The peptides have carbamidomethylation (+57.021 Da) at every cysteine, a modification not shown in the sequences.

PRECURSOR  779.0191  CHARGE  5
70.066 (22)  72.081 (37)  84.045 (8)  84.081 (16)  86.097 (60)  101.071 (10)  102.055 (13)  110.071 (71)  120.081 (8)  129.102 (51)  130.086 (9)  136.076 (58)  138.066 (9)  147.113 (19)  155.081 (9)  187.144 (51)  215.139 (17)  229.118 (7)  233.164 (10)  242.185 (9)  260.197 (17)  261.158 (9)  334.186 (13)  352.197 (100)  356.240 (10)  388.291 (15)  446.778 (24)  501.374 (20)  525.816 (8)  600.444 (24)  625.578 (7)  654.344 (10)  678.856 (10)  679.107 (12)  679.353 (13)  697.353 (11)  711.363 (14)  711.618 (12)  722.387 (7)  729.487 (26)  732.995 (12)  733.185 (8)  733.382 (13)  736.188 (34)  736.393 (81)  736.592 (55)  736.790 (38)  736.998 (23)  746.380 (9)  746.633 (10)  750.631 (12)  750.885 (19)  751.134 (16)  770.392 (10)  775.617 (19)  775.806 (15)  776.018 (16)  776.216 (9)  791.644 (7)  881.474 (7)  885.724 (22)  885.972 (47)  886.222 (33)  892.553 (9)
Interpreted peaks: [(147.113, "y1 +K"), (260.197, "y2 +L"), (388.291, "y3 +K"), (501.374, "y4 +I"), (600.444, "y5 +V"), (729.487, "y6 +E"), (892.553, "y7 +Y"), (446.778, "y7 2+"), (525.816, "y9 2+ +SA"), (736.188, "y31 5+"), (215.139, "b2 +TL"), (352.197, "b3 +H"), (129.102, "y1-H2O"), (130.086, "y1-NH3"), (242.185, "y2-H2O"), (356.240, "y6-H2O 2+"), (334.186, "b3-H2O"), (187.144, "a2"), (775.617, "prec-NH3 5+"), (229.118, "int DL"), (70.066, "Imm-P"), (72.081, "Imm-V"), (84.045, "Imm-E-H2O"), (84.081, "Imm-K-NH3"), (86.097, "Imm-L/I"), (101.071, "Imm-Q"), (102.055, "Imm-E"), (110.071, "Imm-H"), (136.076, "Imm-Y"), (736.393, "y31 5+ M+1"), (736.592, "y31 5+ M+2"), (736.790, "y31 5+ M+3")]
Call: TLHPDLGTDKDKEQWKEVHKQVVESAYEVIKLK
Probability: 90%
Modified residues: none
Formula: C175H280N46O54
Residues whose order the peaks leave open: T1-L2, P4-E24, S25-A26

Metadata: Sampled organism(s): Homo sapiens. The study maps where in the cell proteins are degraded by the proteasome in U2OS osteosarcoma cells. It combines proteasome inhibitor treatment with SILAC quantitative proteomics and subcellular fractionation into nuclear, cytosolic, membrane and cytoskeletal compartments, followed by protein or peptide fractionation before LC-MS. The sample: strain: U2OS; material: cells; method: SILAC labelling, Q Exactive. The protein sample was treated with trypsin for digestion. Ions fragmented via HCD.